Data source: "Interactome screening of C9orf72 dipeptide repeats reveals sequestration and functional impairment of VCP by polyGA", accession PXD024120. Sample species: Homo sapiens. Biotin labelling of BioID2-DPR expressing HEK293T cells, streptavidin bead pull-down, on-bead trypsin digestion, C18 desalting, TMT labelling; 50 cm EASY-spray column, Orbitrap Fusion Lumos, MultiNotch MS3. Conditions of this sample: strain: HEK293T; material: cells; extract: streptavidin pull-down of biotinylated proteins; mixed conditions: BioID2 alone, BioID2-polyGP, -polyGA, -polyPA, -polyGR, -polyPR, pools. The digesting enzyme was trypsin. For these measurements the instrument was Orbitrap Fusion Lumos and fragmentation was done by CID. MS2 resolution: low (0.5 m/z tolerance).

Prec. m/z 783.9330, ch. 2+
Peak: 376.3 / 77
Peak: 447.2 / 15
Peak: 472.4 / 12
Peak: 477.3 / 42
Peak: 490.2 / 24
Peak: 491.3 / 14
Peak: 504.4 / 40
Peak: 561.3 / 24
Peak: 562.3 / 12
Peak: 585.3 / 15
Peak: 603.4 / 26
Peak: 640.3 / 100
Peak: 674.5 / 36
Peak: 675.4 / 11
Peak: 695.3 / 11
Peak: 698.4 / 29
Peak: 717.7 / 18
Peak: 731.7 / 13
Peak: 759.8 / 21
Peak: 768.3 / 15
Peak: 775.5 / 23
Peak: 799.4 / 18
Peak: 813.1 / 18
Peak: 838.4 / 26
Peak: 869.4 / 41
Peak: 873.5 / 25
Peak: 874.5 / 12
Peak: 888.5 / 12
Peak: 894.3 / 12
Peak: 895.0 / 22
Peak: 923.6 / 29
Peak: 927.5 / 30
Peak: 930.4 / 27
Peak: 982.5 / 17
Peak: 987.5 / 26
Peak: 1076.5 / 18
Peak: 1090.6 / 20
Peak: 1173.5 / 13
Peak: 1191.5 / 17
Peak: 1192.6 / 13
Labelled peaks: 376.3 (y1) | 477.3 (y2) | 640.3 (y3) | 768.3 (y4) | 869.4 (y5) | 982.5 (y6) | 472.4 (b4) | 585.3 (b5) | 698.4 (b6) | 799.4 (b7) | 927.5 (b8) | 1090.6 (b9) | 1191.5 (b10) | 1173.5 (b10-H2O) | 1192.6 (b10 isotope)
Best match: DVQELLTQYTK[TMT6plex] 0.99
Modified residues: a TMT 6/10/11-plex tag on K11
Elemental formula: C67[13C]4H116N15[15N]O23
Precursor mass error: +0.7 ppm
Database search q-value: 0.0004
Protein match: Signal recognition particle subunit SRP54 (SRP54, P61011)
Organism: Homo sapiens
Observed mass: 1565.851 Da
Order taken from the database: D1-E4